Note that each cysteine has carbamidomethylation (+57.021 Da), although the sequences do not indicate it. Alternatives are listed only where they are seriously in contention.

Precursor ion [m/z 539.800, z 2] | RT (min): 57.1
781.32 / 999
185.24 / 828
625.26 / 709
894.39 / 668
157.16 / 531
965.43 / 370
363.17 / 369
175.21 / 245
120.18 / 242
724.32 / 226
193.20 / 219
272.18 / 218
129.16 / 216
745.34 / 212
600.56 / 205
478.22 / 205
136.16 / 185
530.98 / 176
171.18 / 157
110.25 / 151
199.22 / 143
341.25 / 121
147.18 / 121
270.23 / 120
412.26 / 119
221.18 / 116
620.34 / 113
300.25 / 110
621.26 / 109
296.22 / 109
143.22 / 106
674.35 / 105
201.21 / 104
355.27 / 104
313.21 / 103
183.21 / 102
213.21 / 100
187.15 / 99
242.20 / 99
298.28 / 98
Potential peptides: {"IALGVFDSTR": 0.99}
Modified residues: none
Elemental formula: C48H79N13O15
Calculated mass: 1077.5819 Da
Matched intensity: 64%
Cleavages seen: 8 of 9
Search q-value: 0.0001
Order taken from the database: S8-T9
Fragment annotation: {"781.32": "y7", "185.24": "b2", "625.26": "y5", "894.39": "y8", "157.16": "a2", "965.43": "y9", "363.17": "y3", "175.21": "y1", "120.18": "imm F", "724.32": "y6", "478.22": "y4", "530.98": "parent-H2O^2", "270.23": "a3", "355.27": "b4", "313.21": "y5^2", "298.28": "b3"}

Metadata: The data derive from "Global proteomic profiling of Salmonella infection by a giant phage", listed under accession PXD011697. Source species: Salmonella phage SPN3US. Digestion enzyme: trypsin. The mass spectrometer used for acquisition was Orbitrap Fusion Lumos. Low-resolution MS/MS; allow 0.5 m/z on fragment masses.